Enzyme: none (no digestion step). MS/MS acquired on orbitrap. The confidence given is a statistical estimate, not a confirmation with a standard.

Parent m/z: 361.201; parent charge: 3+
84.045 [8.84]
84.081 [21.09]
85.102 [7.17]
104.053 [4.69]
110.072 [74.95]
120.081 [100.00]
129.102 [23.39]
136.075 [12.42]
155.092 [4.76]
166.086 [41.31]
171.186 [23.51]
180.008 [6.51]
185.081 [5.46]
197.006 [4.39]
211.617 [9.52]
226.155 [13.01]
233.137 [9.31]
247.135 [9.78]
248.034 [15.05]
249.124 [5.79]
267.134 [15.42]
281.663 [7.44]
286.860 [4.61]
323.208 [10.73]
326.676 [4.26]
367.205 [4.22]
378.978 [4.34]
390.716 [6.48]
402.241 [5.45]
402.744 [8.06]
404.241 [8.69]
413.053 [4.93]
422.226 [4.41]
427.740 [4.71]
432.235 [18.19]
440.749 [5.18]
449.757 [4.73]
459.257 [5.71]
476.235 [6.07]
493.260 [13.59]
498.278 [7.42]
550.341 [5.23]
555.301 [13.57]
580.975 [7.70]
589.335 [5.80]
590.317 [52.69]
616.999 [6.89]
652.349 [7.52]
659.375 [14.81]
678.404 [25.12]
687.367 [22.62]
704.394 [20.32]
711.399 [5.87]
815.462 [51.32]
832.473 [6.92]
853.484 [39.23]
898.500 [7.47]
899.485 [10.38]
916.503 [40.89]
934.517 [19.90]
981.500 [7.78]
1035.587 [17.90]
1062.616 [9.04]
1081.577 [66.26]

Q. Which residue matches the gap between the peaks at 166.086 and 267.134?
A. A gap of 101.048 fits threonine (T), residue mass 101.048.

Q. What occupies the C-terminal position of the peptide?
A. Phenylalanine, written F.

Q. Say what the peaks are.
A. {"y1 +F": 166.086, "y2 +T": 267.134, "y5 +PPK": 589.335, "b3 +HQR": 422.226, "b3++": 211.617, "b4 +A": 493.260, "b4++": 247.135, "b5 +P": 590.317, "b6 +P": 687.367, "b7 +K": 815.462, "b8 +T": 916.503, "y2-H2O": 249.124, "b4-NH3": 476.235, "b8-H2O": 898.500, "b8-NH3": 899.485, "b8-H2O++": 449.757, "a6": 659.375, "int(PK)": 226.155, "int(PPK)": 323.208, "imm. Q-NH3": 84.045, "imm. K-NH3": 84.081, "imm. H": 110.072, "imm. F": 120.081}

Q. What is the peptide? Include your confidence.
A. HQRAPPKTF 99%
Likely interfering peptide: RQFPGSHRV, charge 3, m/z 361.86; its peaks: b3 432.235, y4 498.278, y5 555.301, y6 652.349